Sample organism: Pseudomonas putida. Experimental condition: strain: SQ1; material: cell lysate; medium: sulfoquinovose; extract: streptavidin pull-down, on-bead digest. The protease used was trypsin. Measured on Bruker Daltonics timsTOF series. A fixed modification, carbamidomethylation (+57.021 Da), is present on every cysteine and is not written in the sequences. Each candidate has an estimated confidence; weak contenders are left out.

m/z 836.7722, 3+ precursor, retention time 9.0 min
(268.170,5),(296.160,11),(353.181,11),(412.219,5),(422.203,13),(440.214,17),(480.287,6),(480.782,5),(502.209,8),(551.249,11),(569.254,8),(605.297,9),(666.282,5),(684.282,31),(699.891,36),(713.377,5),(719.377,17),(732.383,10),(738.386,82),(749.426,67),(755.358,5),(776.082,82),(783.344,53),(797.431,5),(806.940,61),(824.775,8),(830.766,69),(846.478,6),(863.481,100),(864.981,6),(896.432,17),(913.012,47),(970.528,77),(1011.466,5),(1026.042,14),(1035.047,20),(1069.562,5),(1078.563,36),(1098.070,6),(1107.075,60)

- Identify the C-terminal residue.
  K, lysine.

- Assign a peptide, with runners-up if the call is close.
  #1 [-17.0265]-QAIGSEDVIDVRPADLLKPEMTK (prob. 0.99)

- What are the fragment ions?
  * 268.170 = a3+
* 296.160 = b3+
* 353.181 = b4+
* 412.219 = a5+
* 422.203 = b5-H2O+
* 440.214 = b5+
* 480.287 = y8++
* 551.249 = b6-H2O+
* 569.254 = b6+
* 605.297 = y5+
* 666.282 = b7-H2O+
* 684.282 = b7+
* 699.891 = y12++
* 738.386 = y20+++
* 749.426 = y13++
* 755.358 = a8+
* 776.082 = y21+++
* 783.344 = b8+
* 806.940 = y14++
* 830.766 = precursor-H2O+++
* 846.478 = y7+
* 863.481 = y15++
* 896.432 = b9+
* 913.012 = y16++
* 970.528 = y17++
* 1011.466 = b10+
* 1026.042 = y18-H2O++
* 1035.047 = y18++
* 1069.562 = y19-H2O++
* 1078.563 = y19++
* 1098.070 = y20-H2O++
* 1107.075 = y20++